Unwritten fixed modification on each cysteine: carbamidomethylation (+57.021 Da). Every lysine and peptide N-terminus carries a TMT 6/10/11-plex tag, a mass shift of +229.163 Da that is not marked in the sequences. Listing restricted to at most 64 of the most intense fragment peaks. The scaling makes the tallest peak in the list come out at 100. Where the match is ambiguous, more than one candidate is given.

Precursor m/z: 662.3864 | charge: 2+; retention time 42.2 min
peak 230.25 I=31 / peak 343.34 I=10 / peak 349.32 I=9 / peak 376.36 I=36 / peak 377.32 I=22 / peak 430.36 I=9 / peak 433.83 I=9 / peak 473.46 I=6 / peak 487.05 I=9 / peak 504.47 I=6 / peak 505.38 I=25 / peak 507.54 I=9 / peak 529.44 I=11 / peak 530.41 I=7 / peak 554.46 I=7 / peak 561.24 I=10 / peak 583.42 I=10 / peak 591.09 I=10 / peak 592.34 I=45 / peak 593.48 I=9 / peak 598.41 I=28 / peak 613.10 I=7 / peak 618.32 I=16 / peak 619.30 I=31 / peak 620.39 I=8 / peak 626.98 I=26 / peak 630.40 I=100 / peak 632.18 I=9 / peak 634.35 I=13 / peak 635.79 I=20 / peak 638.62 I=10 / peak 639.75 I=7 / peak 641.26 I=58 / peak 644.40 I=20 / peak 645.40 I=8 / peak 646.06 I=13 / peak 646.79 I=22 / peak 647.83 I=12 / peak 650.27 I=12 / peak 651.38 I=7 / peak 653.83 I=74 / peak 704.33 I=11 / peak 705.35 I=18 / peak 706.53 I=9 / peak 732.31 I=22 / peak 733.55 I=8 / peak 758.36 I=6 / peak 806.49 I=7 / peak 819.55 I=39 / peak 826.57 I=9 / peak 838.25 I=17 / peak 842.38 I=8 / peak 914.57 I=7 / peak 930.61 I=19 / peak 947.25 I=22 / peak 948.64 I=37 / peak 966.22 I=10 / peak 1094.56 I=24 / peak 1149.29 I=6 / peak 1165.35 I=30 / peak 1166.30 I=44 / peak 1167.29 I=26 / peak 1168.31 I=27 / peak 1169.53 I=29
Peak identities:
  653.83 p-H2O^2
  592.34 y3
  819.55 y5
  948.64 b6
  376.36 y1
  619.30 b3
  505.38 b2 or y2
  377.32 b1
  930.61 y6-NH3 or b6-H2O
  593.48 y3 13C
  349.32 a1
  620.39 b3 13C
Call: FQNISEK
Posterior probability: 0.99
Other possibilities: none
Modified residues: only the fixed ones | Chemical formula: C54[13C]8H100N12[15N]2O17 | Theoretical neutral mass: 1322.7600 Da | Mass error: -1.3 ppm | Matched intensity: 29% | Bond coverage: 5 of 6 | Order not fixed by the main ion series: S5-E6

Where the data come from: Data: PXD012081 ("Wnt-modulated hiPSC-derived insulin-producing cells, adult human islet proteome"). The material is from Homo sapiens. Digestion of the proteins employed trypsin. The fragmentation method was CID, and the measurements were made on Orbitrap Fusion. Fragments were measured at unit resolution, so match them within 0.5 m/z.